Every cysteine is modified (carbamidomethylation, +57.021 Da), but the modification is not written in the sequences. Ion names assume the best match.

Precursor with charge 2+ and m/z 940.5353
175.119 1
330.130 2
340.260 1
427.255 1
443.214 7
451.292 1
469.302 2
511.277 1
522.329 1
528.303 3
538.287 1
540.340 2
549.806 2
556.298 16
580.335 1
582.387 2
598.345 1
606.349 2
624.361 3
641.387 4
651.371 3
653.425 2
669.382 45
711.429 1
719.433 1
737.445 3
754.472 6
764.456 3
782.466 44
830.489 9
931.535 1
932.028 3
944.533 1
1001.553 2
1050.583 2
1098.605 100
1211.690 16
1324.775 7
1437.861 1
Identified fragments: 175.119: y1; 830.489: y8; 944.533: y9; 1001.553: y10; 1098.605: y11; 549.806: y11++; 1211.690: y12; 606.349: y12++; 1324.775: y13; 1437.861: y14; 719.433: y14++; 330.130: b3; 443.214: b4; 556.298: b5; 669.382: b6; 782.466: b7; 1050.583: b10; 538.287: b5-H2O; 651.371: b6-H2O; 764.456: b7-H2O; 528.303: a5; 641.387: a6; 754.472: a7; 931.535: prec-H2O++; 932.028: prec-NH3++; 340.260: internal-LLL; 469.302: internal-ELLL
Proposed peptides:
  AEELLLLPGNPGGAFLIR (99%)
Modifications: none
Theoretical neutral mass: 1879.0567 Da
Precursor mass error: -0.4 ppm
Bond coverage: 9 of 17
Measured neutral mass: 1879.056 Da
Order taken from the database: A1-E3, P11-I17

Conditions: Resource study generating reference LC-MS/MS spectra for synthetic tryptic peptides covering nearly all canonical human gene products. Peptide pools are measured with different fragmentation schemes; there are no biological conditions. Sample details: run type: standard. The peptide ions were fragmented by HCD. The sample consists of synthetic peptides.